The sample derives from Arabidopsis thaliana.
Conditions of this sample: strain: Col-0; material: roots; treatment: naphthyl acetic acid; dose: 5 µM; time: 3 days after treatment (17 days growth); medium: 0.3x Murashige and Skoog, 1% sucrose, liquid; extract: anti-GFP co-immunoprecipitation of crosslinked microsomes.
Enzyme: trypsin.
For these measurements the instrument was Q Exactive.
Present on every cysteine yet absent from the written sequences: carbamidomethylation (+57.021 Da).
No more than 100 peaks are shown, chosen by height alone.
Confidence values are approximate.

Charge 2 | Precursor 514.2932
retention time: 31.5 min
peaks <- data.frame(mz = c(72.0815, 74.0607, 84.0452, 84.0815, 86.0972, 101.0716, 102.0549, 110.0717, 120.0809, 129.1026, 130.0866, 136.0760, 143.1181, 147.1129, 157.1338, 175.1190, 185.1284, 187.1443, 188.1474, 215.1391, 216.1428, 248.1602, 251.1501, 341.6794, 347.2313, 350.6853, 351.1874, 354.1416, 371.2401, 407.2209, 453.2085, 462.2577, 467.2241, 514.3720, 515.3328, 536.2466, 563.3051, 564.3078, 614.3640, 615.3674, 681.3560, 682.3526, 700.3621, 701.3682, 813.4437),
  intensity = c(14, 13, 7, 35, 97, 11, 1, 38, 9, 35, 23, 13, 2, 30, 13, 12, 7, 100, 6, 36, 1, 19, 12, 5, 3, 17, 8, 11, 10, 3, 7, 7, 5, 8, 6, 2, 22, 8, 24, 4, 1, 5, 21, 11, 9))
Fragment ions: y1 +K at 147.1129 | y2 +T at 248.1602 | y3 +V at 347.2313 | y4 +D at 462.2577 | y5 +T at 563.3051 | y6 +H at 700.3621 | y6++ at 350.6853 | y7 +I at 813.4437 | y7++ at 407.2209 | b2 +TL at 215.1391 | b6 at 681.3560 | y1-H2O at 129.1026 | y1-NH3 at 130.0866 | y6-H2O at 682.3526 | y6-H2O++ at 341.6794 | a1 at 74.0607 | a2 at 187.1443 | IH internal at 251.1501 | HTD internal at 354.1416 | HTDV internal at 453.2085 | IHTD internal at 467.2241 | imm V at 72.0815 | imm K-NH3 at 84.0815 | imm L/I at 86.0972 | imm H at 110.0717 | a2 iso1 at 188.1474 | b2 iso1 at 216.1428 | y6++ iso1 at 351.1874 | y5 iso1 at 564.3078 | y6 iso1 at 701.3682
Likeliest peptide: TLIHTDVTK
Reliability: 99%
Molecular formula: C45H78N12O15 | Precursor error: +0.9 ppm